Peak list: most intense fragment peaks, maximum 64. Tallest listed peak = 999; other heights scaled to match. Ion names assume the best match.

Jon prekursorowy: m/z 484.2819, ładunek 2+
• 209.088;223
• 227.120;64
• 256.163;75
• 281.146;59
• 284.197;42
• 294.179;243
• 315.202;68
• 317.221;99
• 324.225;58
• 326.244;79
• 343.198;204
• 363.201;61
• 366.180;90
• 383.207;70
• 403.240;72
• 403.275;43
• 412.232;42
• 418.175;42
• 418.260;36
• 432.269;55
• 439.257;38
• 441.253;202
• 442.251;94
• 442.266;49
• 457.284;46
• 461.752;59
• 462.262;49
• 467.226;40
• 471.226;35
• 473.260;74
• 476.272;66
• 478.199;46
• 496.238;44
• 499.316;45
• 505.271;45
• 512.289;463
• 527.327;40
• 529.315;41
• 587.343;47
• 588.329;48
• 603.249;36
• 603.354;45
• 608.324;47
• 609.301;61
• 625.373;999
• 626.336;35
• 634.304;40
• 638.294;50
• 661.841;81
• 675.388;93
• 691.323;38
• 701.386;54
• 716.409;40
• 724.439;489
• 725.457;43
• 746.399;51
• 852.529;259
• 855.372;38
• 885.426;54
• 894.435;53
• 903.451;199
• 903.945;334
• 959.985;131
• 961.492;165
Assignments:
y2: 294.179
y3: 441.253
y4: 512.289
y5: 625.373
y6: 724.439
y7: 852.529
b3: 343.198
b5: 527.327
y7-NH3++: 418.260
b4-NH3: 439.257
a3: 315.202
internal-VIA: 284.197
internal-AFF: 366.180
What it could be:
1. DKVIAFFK - 99%
Calculated monoisotopic mass: 966.5539 Da
Explained intensity: 47%
Cleavages seen: 6 of 7
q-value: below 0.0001
Measured neutral mass: 966.549 Da
Stretches of unproven order: F7-K8

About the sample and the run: Derived from Caulobacter vibrioides NA1000. Conditions of this sample: strain: NA1000; material: whole cells. Digest: trypsin. The mass spectrometer used for acquisition was timsTOF Pro.